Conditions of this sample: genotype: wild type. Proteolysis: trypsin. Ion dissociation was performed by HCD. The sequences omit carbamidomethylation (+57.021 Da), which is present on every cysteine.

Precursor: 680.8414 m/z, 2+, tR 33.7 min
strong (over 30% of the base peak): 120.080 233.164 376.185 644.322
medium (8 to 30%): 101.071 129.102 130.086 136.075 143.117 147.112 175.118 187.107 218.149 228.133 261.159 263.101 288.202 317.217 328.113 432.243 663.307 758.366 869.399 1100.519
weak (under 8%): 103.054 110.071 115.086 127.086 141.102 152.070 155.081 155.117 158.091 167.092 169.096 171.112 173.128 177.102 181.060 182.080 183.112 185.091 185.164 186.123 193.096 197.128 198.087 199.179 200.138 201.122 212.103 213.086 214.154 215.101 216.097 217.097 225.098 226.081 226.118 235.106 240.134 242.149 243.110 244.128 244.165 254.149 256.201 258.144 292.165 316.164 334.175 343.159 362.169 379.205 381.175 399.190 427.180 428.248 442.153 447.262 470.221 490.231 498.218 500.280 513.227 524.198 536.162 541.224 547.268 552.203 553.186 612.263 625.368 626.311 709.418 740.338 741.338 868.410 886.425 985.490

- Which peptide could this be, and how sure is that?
  IFDVQNPDDVAK (confidence 99%)

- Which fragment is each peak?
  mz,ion
147.11,y1
218.15,y2
317.22,y3
432.24,y4
547.27,y5
644.32,y6
758.37,y7
886.43,y8
985.49,y9
1100.52,y10
261.16,b2
376.19,b3
129.10,y1-18
130.09,y1-17
200.14,y2-18
201.12,y2-17
626.31,y6-18
741.34,y7-17
868.41,y8-18
869.40,y8-17
233.16,a2
143.12,int VA-28
171.11,int VA
185.09,int PD-28
187.11,int DV-28
212.10,int NP
213.09,int PD
215.10,int DV
228.13,int VQ
235.11,int FD-28
243.11,int QN
263.10,int FD
328.11,int PDD
343.16,int DVQ
362.17,int FDV
427.18,int PDDV
442.15,int NPDD
490.23,int FDVQ
498.22,int PDDVA
101.07,Imm-Q
120.08,Imm-F